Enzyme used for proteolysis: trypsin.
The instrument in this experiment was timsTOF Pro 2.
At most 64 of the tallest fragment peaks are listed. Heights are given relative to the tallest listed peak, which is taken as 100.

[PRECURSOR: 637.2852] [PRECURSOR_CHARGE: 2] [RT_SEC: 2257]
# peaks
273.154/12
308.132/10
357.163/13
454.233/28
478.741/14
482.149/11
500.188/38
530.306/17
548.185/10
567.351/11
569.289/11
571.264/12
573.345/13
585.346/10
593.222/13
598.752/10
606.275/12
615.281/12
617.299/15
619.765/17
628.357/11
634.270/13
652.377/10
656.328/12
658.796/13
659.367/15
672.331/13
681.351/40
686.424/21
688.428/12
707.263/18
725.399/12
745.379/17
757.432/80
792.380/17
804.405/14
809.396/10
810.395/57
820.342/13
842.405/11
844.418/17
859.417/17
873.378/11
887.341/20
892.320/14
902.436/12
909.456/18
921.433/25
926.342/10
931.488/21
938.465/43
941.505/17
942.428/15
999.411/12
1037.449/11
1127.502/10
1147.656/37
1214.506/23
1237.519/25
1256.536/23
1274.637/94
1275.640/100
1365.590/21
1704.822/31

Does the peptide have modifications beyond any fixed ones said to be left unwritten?
No, none to report.

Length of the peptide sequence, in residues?
A total of 11 residues.

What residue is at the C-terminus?
It is tyrosine (Y).

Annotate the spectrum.
y4 = 454.233, y6 +NI = 681.351, y7 +E = 810.395, y8 +Q = 938.465, b5 = 593.222, b6 +N = 707.263, b7 +I = 820.342, y7-H2O = 792.380, y8-NH3 = 921.433, y10-NH3++ = 571.264, internal SGK = 273.154

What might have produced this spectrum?
DGYQENISGKY
Estimated confidence: 99%

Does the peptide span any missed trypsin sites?
1 altogether: after K10.